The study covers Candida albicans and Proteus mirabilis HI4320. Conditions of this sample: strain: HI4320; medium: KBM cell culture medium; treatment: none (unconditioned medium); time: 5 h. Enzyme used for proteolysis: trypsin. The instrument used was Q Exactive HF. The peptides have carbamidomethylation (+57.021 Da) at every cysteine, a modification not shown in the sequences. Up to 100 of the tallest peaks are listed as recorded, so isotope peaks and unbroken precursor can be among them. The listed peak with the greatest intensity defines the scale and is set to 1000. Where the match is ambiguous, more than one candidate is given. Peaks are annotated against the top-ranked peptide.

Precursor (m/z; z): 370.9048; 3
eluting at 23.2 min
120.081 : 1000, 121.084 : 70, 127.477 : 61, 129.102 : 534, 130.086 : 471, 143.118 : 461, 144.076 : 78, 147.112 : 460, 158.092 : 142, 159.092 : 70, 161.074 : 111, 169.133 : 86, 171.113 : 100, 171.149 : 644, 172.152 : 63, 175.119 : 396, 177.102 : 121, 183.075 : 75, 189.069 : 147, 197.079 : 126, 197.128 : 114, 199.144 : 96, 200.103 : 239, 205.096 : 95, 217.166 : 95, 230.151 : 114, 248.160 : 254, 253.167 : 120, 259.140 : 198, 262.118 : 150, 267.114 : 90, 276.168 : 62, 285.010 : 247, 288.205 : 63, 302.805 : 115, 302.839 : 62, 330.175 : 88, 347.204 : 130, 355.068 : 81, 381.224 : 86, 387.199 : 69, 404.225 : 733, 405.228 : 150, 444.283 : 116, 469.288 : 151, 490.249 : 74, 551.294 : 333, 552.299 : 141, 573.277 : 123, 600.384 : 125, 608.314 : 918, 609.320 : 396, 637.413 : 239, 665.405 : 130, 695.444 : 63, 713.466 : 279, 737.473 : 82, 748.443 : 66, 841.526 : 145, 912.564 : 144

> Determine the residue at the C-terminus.
Lysine, i.e. K.

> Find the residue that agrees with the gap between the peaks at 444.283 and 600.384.
A residue mass of 156.101, that of arginine (R), matches the observed gap of 156.101.

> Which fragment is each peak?
147.112 [y1+ +K], 248.160 [y2+ +T], 444.283 [y4+ +PV], 600.384 [y5+ +R], 713.466 [y6+ +L], 841.526 [y7+ +Q], 912.564 [y8+ +A], 199.144 [b2+ +VV], 129.102 [y1-H2O+], 130.086 [y1-NH3+], 230.151 [y2-H2O+], 171.149 [a2+], 469.288 [AQLR internal], 172.152 [a2+ 13C]

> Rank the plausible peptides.
VVAQLRPVTK
Posterior probability: 99%
Probably mixed in: MGFGATR/2 at m/z 370.18, with 175.119 [y1+], 189.069 [b2+], 276.168 [y2+], 347.204 [y3+], 404.225 [y4+], 551.294 [y5+], 608.314 [y6+]